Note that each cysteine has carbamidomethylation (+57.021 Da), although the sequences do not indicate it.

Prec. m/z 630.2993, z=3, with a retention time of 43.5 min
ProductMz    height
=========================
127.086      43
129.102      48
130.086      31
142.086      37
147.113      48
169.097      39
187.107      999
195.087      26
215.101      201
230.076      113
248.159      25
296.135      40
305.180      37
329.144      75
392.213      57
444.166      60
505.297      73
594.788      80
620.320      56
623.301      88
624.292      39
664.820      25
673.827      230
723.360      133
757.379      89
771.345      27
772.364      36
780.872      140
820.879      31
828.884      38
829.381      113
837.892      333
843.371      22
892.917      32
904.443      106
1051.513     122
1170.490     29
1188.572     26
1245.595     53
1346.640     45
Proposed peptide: DVNDVTGHFFHDLSGTK [0.99]
Mods: none
Calculated monoisotopic mass: 1887.8751 Da
Matched intensity: 93%
From protein: Paired amphipathic helix protein sin-3 (sin-3, A5JYW9)
Location: 1035-1051
Measured neutral mass: 1887.876 Da
Interpreted peaks: 129.102 y1-H2O; 130.086 y1-NH3; 147.113 y1; 187.107 a2; 195.087 int. GH; 215.101 b2; 230.076 int. ND; 248.159 y2; 296.135 int. TGH; 305.180 y3; 329.144 b3; 392.213 y4; 444.166 b4; 505.297 y5; 594.788 y10 2+; 620.320 y6; 623.301 y11 2+; 624.292 parent-H2O 3+; 664.820 y12-H2O 2+; 673.827 y12 2+; 723.360 y13 2+; 757.379 y7; 772.364 y14-NH3 2+; 780.872 y14 2+; 828.884 y15-H2O 2+; 829.381 y15-NH3 2+; 837.892 y15 2+; 904.443 y8; 1051.513 y9; 1188.572 y10; 1245.595 y11; 1346.640 y12

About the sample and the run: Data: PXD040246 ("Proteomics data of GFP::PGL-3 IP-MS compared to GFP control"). organism=Caenorhabditis elegans. Sample conditions: material: embryos; treatment: heat stress (26 °C); extract: GFP-Trap immunoprecipitation. Cleaved with trypsin. Spectra from Orbitrap Exploris 480, fragmentation method HCD.